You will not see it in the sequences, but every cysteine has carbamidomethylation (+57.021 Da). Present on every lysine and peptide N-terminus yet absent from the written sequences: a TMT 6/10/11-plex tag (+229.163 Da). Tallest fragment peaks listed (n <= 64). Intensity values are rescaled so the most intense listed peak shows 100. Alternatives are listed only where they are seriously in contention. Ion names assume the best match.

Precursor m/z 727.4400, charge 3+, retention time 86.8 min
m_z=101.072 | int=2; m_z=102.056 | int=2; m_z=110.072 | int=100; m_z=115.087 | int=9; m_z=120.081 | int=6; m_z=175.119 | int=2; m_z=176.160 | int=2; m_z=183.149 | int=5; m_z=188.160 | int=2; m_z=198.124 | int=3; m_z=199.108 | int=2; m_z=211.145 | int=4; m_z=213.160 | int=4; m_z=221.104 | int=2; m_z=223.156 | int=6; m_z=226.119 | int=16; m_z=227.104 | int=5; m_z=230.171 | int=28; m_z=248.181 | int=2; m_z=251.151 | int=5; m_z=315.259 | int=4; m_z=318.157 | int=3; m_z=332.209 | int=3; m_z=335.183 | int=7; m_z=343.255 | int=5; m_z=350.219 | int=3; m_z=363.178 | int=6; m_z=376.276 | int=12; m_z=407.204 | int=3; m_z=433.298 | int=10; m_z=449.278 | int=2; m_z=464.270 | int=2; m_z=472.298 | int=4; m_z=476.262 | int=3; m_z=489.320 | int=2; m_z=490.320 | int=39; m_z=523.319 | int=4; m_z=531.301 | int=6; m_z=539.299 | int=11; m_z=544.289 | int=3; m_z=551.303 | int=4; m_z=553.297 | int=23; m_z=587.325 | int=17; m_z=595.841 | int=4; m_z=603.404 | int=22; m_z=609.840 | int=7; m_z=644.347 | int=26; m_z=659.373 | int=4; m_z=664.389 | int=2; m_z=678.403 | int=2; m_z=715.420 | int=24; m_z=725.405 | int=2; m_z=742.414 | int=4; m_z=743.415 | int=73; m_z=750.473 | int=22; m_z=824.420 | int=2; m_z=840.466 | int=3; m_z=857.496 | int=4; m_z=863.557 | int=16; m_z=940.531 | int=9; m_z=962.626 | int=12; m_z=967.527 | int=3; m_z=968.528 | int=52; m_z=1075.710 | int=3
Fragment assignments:
y1 +K	376.276
y2 +G	433.298
y3 +G	490.320
y4 +L	603.404
y5 +F	750.473
y6 +L	863.557
y7 +V	962.626
y8 +L	1075.710
b1 +I	343.255
b2 +E	472.298
b3 +D	587.325
b4 +G	644.347
b5 +V	743.415
b6 +P	840.466
b7 +Q	968.528
b8^2+ +H	553.297
b9^2+ +L	609.840
b10^2+ +V	659.373
b5-H2O	725.405
b8-H2O^2+	544.289
a1	315.259
a5	715.420
a7	940.531
internal PQ-CO	198.124
internal LV	213.160
internal HL-CO	223.156
internal PQ	226.119
internal HL	251.151
internal HLV	350.219
internal PQH	363.178
internal PQHL	476.262
immonium Q	101.072
immonium E	102.056
immonium H	110.072
immonium F	120.081
whole tag	230.171
Peptide matches: {"IEDGVPQHLVLFLGGK": "good"}
Modified residues: only the fixed ones; Formula: C96[13C]8H168N22[15N]2O26; Explained intensity: 85%; Bond coverage: 15 of 15; Protein match: Collagen alpha-3(VI) chain (Col6a3, E9PWQ3); Location: 1533-1548; Species: Mus musculus

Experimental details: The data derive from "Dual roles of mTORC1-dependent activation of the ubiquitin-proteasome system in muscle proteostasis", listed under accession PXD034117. Organism: Mus musculus. Sample conditions: material: skeletal muscle. Proteins were subjected to digestion with trypsin. The instrument used was Q Exactive HF.